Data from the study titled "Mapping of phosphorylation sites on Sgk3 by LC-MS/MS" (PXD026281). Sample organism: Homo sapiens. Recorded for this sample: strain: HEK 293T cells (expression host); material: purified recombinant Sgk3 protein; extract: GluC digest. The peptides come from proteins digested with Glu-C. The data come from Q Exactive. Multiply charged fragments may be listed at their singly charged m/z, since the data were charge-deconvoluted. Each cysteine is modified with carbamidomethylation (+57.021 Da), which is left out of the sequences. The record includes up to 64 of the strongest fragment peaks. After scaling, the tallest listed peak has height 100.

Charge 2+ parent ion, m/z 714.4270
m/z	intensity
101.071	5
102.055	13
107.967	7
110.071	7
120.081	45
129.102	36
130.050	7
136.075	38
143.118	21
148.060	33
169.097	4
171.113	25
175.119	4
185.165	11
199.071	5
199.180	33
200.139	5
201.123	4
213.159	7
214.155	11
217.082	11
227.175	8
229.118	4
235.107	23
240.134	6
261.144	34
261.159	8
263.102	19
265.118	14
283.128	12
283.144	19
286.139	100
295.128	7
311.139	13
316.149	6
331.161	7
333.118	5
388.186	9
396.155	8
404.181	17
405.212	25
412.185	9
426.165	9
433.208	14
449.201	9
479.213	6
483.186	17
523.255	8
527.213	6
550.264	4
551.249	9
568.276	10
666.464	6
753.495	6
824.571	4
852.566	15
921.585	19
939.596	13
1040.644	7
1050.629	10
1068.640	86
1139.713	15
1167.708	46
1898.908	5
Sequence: LLRIGLSVSEVIE - firm
Elemental formula: C64H114N16O20 | Monoisotopic mass: 1426.8395 Da | Precursor mass error: -0.1 ppm | Share of listed intensity explained: 36% | Backbone bonds with an ion: 8 of 12 | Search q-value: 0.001 | Taxon: Homo sapiens | Measured neutral mass: 1426.839 Da
Fragment assignments: 148.06 -> y1, 261.14 -> y2, 227.18 -> b2, 666.46 -> b6, 753.50 -> b7, 852.57 -> b8, 939.60 -> b9, 1068.64 -> b10, 1167.71 -> b11, 130.05 -> y1-H2O, 921.59 -> b9-H2O, 1050.63 -> b10-H2O, 199.18 -> a2, 824.57 -> a8, 1040.64 -> a10, 1139.71 -> a11, 316.15 -> int(VSE), 102.06 -> immonium E